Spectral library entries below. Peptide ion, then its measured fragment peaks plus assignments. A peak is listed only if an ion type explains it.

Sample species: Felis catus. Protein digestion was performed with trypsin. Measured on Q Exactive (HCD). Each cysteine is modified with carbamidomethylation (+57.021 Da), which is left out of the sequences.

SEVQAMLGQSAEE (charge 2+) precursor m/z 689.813
101.071 198 Imm-Q
102.055 255 Imm-E
104.053 53 Imm-M
130.050 243 y1-H2O+
148.060 605 y1+
189.087 257 a2+
199.071 56 b2-H2O+
217.082 821 b2+
255.108 137 int. GQS-H2O
259.092 999 y2-H2O+
270.107 112 int. SAE-H2O
273.119 133 int. GQS
277.102 304 y2+
288.118 310 int. SAE
299.171 303 int. VQA
316.149 270 b3+
331.143 140 int. QAM
344.156 89 int. GQSA
348.138 127 y3+
386.203 101 int. LGQS
417.167 124 y4-H2O+
426.199 54 b4-H2O+
430.212 106 int. VQAM
435.170 157 y4+
444.214 141 b4+
497.234 256 b5-H2O+
498.227 111 b5-NH3+
515.244 355 b5+
602.247 53 y6-H2O+
620.255 165 y6+
628.268 84 b6-H2O+
646.287 235 b6+
733.336 155 y7+
759.369 122 b7+
Probability: 0.99